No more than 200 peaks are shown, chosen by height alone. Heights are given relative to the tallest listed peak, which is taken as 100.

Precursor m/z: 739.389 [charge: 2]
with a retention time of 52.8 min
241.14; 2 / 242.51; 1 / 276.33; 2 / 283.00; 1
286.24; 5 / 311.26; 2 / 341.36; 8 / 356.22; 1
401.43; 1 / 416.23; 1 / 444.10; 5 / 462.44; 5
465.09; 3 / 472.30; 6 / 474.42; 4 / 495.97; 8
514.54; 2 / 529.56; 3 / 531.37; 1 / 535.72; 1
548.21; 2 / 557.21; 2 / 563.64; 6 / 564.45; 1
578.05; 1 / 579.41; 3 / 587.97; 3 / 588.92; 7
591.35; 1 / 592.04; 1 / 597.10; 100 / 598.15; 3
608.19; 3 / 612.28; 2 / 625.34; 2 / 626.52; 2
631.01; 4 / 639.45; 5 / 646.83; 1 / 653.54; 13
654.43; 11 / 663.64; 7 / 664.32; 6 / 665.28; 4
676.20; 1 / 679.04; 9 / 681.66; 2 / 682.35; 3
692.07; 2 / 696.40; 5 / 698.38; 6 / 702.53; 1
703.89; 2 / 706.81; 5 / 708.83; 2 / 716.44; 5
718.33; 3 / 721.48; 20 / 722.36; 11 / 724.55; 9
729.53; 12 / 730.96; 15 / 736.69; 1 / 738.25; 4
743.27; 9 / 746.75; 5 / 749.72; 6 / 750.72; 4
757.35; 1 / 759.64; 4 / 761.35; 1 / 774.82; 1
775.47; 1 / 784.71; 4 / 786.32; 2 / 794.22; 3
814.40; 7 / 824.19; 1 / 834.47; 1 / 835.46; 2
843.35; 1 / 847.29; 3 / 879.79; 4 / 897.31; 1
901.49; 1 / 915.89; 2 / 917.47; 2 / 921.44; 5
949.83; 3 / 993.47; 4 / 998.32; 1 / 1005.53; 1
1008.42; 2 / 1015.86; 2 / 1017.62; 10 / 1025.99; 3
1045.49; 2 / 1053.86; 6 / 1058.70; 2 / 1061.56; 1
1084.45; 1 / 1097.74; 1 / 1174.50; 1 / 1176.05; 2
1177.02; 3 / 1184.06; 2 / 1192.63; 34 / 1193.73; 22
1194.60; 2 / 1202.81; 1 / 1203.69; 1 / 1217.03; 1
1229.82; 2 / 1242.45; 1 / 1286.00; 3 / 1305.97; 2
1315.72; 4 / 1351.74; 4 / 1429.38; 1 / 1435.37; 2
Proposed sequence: TAIPSSSLGTTWTR (very strong, 99%)
PTMs: none
Monoisotopic mass: 1476.7573 Da
Share of listed intensity explained: 43%
From protein: Mucin-5B (MUC5B, Q9HC84)
Taxon: Homo sapiens
Measured neutral mass: 1476.763 Da
Assignments: y11 2+ = 597.10; y11 = 1192.63; y11 iso1 = 1193.73; y6 = 721.48; y12 2+ = 653.54; a8 = 729.53; y6 iso1 = 722.36; b9 = 814.40; y5 = 664.32; y8 = 921.44; y3 = 462.44; b3 = 286.24; b6 = 557.21

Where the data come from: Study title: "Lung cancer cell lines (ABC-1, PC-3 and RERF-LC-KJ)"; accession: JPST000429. Material from Homo sapiens was analysed. Enzyme: trypsin. How were the spectra acquired? On LTQ Orbitrap, using CID. The fragment scans are low resolution (about ±0.5 m/z).